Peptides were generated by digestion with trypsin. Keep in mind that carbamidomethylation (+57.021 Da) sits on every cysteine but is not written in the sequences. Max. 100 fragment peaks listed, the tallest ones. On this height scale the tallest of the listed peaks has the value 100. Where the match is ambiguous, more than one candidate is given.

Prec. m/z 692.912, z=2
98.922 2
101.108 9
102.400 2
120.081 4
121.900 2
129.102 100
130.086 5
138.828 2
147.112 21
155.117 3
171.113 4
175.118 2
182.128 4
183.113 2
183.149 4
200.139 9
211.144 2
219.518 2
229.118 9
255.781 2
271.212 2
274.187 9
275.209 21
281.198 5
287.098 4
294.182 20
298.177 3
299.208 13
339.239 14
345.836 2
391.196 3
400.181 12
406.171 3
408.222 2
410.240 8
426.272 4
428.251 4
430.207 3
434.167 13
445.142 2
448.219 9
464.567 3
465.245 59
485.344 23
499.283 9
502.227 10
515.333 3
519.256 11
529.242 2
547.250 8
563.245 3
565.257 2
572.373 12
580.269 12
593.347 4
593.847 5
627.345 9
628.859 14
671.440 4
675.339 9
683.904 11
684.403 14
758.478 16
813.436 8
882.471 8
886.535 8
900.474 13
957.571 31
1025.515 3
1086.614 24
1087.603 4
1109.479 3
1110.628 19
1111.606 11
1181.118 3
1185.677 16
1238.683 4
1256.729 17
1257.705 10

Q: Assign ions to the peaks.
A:
  101.108 a1+
  129.102 y1-H2O+
  130.086 y1-NH3+
  147.112 y1+
  171.113 int(AV)
  182.128 b2-H2O+
  183.113 b2-NH3+
  183.149 int(PL-CO)
  200.139 b2+
  211.144 int(PL)
  229.118 int(VE)
  271.212 a3+
  275.209 y2+
  281.198 b3-H2O+
  298.177 int(SPL)
  299.208 b3+
  339.239 int(PLK)
  410.240 b4-H2O+
  426.272 int(SPLK)
  428.251 b4+
  485.344 y4+
  499.283 b5+
  572.373 y5+
  593.347 y11++
  593.847 y11++ iso1
  627.345 b6+
  628.859 y12++
  671.440 y6+
  683.904 precursor-H2O++
  684.403 precursor-NH3++
  758.478 y7+
  813.436 b8+
  882.471 b9-H2O+
  886.535 y8+
  900.474 b9+
  957.571 y9+
  1086.614 y10+
  1110.628 b11+
  1185.677 y11+
  1256.729 y12+

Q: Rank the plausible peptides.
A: KAVEAQSVSPLKK (99%)